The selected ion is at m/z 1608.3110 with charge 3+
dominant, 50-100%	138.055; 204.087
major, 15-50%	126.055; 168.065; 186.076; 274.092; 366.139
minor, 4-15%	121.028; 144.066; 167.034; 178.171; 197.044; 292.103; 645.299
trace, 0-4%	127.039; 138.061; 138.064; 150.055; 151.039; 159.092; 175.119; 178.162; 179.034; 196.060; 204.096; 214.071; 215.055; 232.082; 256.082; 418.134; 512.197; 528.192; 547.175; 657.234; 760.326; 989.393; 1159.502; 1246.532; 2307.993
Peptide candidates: unidentified
Measured neutral mass: 4821.911 Da

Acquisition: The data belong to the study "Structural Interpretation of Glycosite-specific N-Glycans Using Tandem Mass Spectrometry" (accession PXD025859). Sample details: organism: Mus musculus; material: brain; treatment: untreated; extract: C18 desalting, MAX then HILIC glycopeptide enrichment. Proteins were subjected to digestion with trypsin. MS instrument: Orbitrap Fusion Lumos | fragmentation: HCD.